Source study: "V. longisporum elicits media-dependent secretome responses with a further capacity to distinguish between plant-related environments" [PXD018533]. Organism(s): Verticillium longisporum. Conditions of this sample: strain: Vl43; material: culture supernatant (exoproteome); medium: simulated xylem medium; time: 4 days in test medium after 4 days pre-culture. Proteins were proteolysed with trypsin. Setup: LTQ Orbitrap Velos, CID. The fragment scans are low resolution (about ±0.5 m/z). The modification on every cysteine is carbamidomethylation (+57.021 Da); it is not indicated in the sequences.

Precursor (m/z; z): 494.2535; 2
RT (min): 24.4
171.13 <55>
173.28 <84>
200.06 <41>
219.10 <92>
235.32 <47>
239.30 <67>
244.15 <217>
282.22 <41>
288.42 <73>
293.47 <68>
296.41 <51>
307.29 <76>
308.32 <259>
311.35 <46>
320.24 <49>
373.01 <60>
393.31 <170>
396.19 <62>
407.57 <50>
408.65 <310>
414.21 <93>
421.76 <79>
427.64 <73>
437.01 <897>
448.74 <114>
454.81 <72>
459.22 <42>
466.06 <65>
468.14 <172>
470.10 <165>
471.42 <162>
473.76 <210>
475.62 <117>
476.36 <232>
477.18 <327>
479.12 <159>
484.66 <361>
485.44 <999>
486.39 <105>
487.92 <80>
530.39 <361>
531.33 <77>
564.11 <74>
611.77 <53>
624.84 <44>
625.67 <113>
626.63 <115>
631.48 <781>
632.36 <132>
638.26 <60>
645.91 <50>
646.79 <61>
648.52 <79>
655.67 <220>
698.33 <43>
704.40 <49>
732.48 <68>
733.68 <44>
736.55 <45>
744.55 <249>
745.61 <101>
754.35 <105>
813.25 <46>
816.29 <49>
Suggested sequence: DGALTHAFR, confident
Modified residues: none
Precursor mass error: -0.9 ppm
Share of listed intensity explained: 46%
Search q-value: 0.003
Peak identities: y3 393.31, y4 530.39, y5 631.48, y6 744.55, y7(2+) 408.65, y8(2+) 437.01, b2 173.28, b3 244.15, precursor-18(2+) 485.44, y4 iso1 531.33, y5 iso1 632.36, y6 iso1 745.61